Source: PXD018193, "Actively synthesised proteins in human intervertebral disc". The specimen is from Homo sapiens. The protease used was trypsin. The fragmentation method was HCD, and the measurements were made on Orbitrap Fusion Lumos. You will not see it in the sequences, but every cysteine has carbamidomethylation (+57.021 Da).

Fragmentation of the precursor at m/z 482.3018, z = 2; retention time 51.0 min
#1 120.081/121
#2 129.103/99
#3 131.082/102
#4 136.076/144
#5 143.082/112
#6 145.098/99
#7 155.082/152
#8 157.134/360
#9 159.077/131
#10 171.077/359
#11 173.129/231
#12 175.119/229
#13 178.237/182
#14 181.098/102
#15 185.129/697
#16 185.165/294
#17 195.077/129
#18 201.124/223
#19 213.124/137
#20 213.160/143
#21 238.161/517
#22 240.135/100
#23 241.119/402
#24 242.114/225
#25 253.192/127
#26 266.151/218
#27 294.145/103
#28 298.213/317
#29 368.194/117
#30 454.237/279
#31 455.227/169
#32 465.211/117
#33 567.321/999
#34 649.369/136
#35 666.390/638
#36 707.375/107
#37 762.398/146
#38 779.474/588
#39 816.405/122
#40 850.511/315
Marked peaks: 567.32 is y5+, 185.13 is b2+, 666.39 is y6+, 779.47 is y7+, 238.16 is y2+, 157.13 is a2+, 298.21 is b3+, 850.51 is y8+, 185.17 is internal LV-CO, 454.24 is y4+, 213.16 is internal LV, 649.37 is y6-NH3+
Putative peptide: IALVITDGR[Label:13C(6)] [99%]
Mods: a heavy SILAC label on R9; Theoretical neutral mass: 962.5856 Da; Error: +3.6 ppm; Bond coverage: 6 of 8; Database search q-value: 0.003; Protein: Collagen alpha-1(VI) chain (COL6A1, P12109); Species: Homo sapiens; Precursor neutral mass: 962.589 Da; Order taken from the database: T6-D7, G8-R9